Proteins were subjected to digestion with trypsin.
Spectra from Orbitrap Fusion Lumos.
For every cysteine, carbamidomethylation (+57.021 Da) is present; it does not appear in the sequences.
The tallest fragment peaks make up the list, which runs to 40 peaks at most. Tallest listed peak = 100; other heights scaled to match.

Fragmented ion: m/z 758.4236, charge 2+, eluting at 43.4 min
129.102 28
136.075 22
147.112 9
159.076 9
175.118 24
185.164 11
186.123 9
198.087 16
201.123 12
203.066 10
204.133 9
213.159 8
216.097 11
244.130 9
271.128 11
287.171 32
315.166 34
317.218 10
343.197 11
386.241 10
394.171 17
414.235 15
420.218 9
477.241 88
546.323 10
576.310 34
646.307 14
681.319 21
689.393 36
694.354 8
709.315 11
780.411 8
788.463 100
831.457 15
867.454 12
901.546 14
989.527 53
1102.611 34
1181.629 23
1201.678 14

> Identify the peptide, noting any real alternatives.
ASGVVIGTGLN[Deamidated]TQIGK
Posterior probability: 0.95

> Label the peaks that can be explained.
y10 at 989.527 | b4 at 315.166 | y11 at 1102.611 | a4 at 287.171 | y1-H2O at 129.102 | b3-H2O at 198.087 | b5 at 414.235 | y8 at 831.457 | y12 at 1201.678 | int TQI at 343.197 | b3 at 216.097 | a5 at 386.241 | y5 at 546.323 | y3 at 317.218 | int SGV at 244.130 | y2 at 204.133 | y2-H2O at 186.123 | y1 at 147.112 | b2 at 159.076

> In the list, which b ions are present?
b2, b3, b4 and b5.

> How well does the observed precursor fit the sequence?
The computed m/z is 758.4225; the error is therefore +1.5 ppm.

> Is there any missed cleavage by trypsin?
No missed sites.

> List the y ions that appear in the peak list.
y1, y2, y3, y5, y8, y10, y11 and y12.